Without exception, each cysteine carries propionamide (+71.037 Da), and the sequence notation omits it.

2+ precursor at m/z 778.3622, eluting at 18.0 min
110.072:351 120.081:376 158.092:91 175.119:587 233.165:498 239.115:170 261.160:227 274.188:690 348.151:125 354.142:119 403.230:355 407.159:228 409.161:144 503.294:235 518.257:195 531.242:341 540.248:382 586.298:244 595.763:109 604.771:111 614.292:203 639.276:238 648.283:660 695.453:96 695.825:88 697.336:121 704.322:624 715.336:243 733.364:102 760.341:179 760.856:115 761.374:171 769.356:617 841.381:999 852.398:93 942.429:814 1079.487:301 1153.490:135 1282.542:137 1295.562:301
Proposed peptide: FLSEHTHGEDEVR, probability 99%
PTMs: none | Elemental formula: C66H98N20O24 | Precursor error: +2.3 ppm | Intensity explained: 88% | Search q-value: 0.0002
Peak assignments: 175.119 y(1); 274.188 y(2); 403.230 y(3); 518.257 y(4); 704.322 y(6); 841.381 y(7); 942.429 y(8); 1079.487 y(9); 540.248 y(9)^2; 604.771 y(10)^2; 1295.562 y(11); 648.283 y(11)^2; 261.160 b(2); 614.292 b(5); 715.336 b(6); 852.398 b(7); 1153.490 b(10); 1282.542 b(11); 158.092 y(1)-NH3; 531.242 y(9)-H2O^2; 595.763 y(10)-H2O^2; 639.276 y(11)-H2O^2; 695.825 y(12)-H2O^2; 697.336 b(6)-H2O; 233.165 a(2); 586.298 a(5); 769.356 precursor-H2O^2; 239.115 internal HT; 354.142 internal SEH; 110.072 imm H; 120.081 imm F

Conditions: The protein sample was treated with trypsin for digestion. Note that the instrument was Q Exactive.